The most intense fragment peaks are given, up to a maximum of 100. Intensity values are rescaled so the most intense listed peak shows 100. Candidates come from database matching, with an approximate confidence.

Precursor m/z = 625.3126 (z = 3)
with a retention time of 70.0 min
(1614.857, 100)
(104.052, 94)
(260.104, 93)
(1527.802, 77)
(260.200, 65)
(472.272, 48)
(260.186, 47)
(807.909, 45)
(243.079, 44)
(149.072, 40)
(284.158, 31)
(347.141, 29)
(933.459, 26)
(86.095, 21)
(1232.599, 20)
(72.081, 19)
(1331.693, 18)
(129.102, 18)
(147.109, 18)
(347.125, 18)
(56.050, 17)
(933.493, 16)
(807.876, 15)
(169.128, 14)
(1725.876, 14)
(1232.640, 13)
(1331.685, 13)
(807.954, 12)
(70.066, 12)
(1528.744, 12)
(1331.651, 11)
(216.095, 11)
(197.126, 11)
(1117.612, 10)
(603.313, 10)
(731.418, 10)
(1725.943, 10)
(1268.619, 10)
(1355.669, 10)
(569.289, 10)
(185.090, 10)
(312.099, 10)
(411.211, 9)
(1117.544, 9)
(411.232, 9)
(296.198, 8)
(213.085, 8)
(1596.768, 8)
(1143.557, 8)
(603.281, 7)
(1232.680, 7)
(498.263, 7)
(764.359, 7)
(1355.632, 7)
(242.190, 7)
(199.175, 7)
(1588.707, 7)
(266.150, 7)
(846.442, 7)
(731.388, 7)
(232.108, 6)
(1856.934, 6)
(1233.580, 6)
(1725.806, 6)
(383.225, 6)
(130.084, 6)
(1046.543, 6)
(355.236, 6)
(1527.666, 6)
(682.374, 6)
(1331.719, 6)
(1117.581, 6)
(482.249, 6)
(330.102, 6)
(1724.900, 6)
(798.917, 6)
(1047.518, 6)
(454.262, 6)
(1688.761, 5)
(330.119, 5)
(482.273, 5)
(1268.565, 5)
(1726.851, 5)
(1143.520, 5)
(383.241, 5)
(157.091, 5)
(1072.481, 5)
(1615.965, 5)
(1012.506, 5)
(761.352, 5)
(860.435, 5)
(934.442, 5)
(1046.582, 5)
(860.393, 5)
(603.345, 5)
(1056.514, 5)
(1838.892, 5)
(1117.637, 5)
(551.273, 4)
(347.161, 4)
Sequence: MQSPVVDALSDKMPDIK
Estimated confidence: 99%
Alternative assignments: none close
Mods: none
Molecular formula: C80H136N20O27S2
Mass error: -8.8 ppm
Explained intensity: 63%
Bond coverage: 13 of 16
Source protein: Thioredoxin (Lreu_0539, A5VIY3)
Location: 34-50
Measured neutral mass: 1872.916 Da
Order not shown by the fragments: M1-Q2, P4-V5, P14-D15
Fragment ions:
1614.857	y15
104.052	immonium M
260.104	b2
1527.802	y14
260.200	y2
472.272	y4
807.909	y15(2+)
243.079	b2-17
284.158	internal-SPV
347.141	b3
933.459	y8
86.095	immonium L/I
72.081	immonium V
129.102	y1-18
147.109	y1
807.876	b15(2+)
1725.876	y16-17
1232.640	y11
1331.685	y12
70.066	immonium P
216.095	internal-QS
197.126	internal-PV
603.313	y5
731.418	y6
185.090	internal-SP
296.198	internal-PVV
213.085	internal-PD
1596.768	b15-18
266.150	internal-SPV-18
846.442	y7
232.108	a2
383.225	internal-SPVV
130.084	y1-17
1046.543	y9
1117.581	y10
1724.900	y16-18
798.917	y15-18(2+)
454.262	y4-18
330.119	b3-17
1143.520	b11

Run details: The study characterizes membrane vesicles shed by Lactobacillus species and compares the protein content of purified vesicles with that of the producing cell pellets. Vesicles and pellets were harvested at 60 h from anaerobic MRS cultures in biological triplicate and analysed by shotgun proteomics. Recorded for this sample: organism: Lactobacillus reuteri; strain: ATCC 23272; material: cell pellet; time: 60 h growth; medium: MRS broth, anaerobic. Proteolytic enzyme: trypsin. Spectrometer: TripleTOF 5600.